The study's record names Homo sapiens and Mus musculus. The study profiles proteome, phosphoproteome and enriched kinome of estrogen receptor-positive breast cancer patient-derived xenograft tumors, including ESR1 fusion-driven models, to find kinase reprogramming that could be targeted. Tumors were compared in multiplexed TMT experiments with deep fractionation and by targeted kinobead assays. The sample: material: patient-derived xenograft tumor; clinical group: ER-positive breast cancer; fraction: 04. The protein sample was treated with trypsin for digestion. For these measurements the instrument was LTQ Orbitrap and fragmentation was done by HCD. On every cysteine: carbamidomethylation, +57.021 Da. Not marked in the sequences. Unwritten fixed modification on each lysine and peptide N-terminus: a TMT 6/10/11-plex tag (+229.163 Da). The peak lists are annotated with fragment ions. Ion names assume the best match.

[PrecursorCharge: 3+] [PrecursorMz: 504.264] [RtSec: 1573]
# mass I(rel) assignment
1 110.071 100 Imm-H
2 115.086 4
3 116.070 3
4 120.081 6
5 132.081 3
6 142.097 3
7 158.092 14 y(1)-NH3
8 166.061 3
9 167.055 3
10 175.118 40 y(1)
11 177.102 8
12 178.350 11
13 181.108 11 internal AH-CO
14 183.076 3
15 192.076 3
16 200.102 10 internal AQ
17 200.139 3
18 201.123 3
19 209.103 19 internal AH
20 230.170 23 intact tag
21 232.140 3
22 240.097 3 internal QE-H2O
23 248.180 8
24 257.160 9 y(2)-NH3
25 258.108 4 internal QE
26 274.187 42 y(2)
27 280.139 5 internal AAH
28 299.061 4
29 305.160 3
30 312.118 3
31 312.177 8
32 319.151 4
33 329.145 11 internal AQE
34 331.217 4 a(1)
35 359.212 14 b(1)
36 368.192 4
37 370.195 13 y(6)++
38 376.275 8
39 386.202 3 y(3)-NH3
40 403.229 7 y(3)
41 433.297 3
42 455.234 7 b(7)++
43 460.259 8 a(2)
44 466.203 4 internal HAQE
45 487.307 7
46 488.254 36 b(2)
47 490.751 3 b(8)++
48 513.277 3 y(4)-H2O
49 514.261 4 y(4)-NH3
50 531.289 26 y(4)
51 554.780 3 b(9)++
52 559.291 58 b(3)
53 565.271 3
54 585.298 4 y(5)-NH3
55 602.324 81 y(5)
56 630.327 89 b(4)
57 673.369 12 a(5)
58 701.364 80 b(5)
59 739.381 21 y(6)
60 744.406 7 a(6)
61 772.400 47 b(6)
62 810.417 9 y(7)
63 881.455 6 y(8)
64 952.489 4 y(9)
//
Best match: EEAAAAHAQEVR - 99%
Modifications: only the fixed ones; Formula: C60[13C]4H104N19[15N]O22; Intensity explained: 88%; Bonds covered: 11 of 11; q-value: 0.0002; Source protein: Rootletin (CROCC, Q5TZA2); Location: 1125-1136; Protein's organism: Homo sapiens